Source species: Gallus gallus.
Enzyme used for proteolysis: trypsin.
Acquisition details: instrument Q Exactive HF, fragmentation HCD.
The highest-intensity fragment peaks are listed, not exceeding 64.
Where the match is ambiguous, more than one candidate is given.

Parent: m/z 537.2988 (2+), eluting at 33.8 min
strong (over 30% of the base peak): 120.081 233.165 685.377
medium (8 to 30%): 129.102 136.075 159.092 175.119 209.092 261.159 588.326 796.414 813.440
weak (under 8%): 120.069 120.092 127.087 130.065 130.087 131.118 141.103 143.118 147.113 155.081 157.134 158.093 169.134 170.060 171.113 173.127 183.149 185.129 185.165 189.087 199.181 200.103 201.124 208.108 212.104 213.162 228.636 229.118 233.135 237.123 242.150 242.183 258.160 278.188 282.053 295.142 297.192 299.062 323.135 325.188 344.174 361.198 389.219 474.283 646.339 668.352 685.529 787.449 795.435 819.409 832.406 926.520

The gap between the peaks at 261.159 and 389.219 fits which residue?
It works out to 128.060, which fits glutamine (Q) (residue mass 128.059).

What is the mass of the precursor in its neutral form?
The m/z less the proton mass (1.00728), all multiplied by 2, is 1072.583 Da.

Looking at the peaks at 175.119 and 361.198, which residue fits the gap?
The gap equals 186.079 and corresponds to tryptophan (W), which has a residue mass of 186.079.

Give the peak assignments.
mz,ion
175.12,y1 +R
361.20,y2 +W
474.28,y3 +L
588.33,y5 +GG
685.38,y6 +P
813.44,y7 +Q
926.52,y8 +L
261.16,b2 +FL
389.22,b3 +Q
158.09,y1-NH3
344.17,y2-NH3
668.35,y6-NH3
796.41,y7-NH3
233.17,a2
127.09,PG-CO internal
143.12,GL-CO internal
155.08,PG internal
171.11,GL internal
212.10,PGG internal
242.15,LQ internal
325.19,PGGL internal
120.08,imm F
159.09,imm W

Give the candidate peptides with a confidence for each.
  FLQPGGLWR	firm, 99%

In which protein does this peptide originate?
NADH dehydrogenase [ubiquinone] 1 beta subcomplex subunit 6 (NDUFB6, E1BT94), residues 50 to 58.

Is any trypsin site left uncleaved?
No missed cleavages.